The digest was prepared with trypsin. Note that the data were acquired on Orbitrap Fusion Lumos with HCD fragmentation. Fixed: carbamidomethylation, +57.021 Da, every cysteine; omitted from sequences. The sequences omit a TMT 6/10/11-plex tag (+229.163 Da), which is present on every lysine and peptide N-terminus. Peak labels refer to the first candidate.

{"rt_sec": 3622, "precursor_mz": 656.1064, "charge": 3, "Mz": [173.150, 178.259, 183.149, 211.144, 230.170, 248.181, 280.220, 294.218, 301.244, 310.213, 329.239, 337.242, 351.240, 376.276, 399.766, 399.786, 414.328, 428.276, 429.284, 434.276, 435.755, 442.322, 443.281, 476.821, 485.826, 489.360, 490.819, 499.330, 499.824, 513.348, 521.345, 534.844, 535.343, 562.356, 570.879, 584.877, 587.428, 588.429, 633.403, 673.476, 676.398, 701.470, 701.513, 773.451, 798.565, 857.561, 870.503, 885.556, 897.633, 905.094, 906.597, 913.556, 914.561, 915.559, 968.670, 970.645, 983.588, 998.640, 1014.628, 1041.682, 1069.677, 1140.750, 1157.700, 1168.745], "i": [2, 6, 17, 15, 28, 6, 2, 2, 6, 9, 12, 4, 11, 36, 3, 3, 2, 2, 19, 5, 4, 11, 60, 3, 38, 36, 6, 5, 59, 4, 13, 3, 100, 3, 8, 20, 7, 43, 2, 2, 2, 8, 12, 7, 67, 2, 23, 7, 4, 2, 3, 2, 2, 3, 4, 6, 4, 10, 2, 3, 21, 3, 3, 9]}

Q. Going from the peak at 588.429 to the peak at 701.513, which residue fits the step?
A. For a gap of 113.084, the match is leucine or isoleucine (L/I), with residue mass 113.084.

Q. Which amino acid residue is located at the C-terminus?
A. The residue is lysine (K).

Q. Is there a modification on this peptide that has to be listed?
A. No, there is none to report.

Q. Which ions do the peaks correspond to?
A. 183.149 is int PI-CO, 211.144 is int PI, 230.170 is whole tag, 294.218 is b1²⁺, 310.213 is int VPI, 351.240 is b2²⁺, 376.276 is y1, 399.766 is b3²⁺, 399.786 is y5²⁺, 434.276 is b4-H2O²⁺, 443.281 is b4²⁺, 489.360 is y2, 490.819 is b5-H2O²⁺, 499.824 is b5²⁺, 535.343 is b6²⁺, 584.877 is b7²⁺, 587.428 is b1, 588.429 is y3, 633.403 is b8²⁺, 673.476 is a2, 701.470 is b2, 701.513 is y4, 798.565 is y5, 857.561 is a4, 885.556 is b4, 897.633 is y6, 968.670 is y7, 970.645 is a5, 998.640 is b5, 1041.682 is a6, 1069.677 is b6, 1140.750 is a7, 1168.745 is b7

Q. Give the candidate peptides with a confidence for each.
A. KNPSIAVPIVLK - 0.99
Probable second peptide in the scan: VLPPNWK, charge 2, m/z 656.41; its peaks: 442.322 is b2, 562.356 is y2, 676.398 is y3, 773.451 is y4, 870.503 is y5, 983.588 is y6